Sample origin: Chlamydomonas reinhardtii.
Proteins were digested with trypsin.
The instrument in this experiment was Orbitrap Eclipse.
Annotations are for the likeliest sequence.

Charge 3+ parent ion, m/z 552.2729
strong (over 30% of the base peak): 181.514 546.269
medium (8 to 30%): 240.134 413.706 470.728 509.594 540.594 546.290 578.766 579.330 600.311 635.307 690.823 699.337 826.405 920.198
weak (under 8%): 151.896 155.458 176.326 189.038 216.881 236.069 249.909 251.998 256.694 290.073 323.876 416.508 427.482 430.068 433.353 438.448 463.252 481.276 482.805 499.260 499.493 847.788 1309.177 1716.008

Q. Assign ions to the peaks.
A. {"y5": 463.252, "y6 +H": 600.311, "y8 +PE": 826.405, "y8²⁺": 413.706, "y9²⁺ +N": 470.728, "y11²⁺ +TD": 578.766, "y12²⁺ +L": 635.307, "y13²⁺ +Q": 699.337, "y13-NH3²⁺": 690.823, "b2-H2O": 240.134, "b4-H2O": 481.276, "precursor-H2O³⁺": 546.269}

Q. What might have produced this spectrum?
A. EKQLTDNPEHSASAK
Confidence: 99%

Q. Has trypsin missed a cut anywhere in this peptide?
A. 1, on the C-terminal side of K2.

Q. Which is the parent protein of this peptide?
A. non-specific serine/threonine protein kinase (CHLRE_06g302800v5, A8INH4), residues 271 to 285.

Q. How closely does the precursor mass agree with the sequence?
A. That is an error of +0.6 ppm, since the calculated m/z is 552.2726.

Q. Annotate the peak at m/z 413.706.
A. m/z 413.706 = y8²⁺; the last 8 residues (PEHSASAK), charge 2+.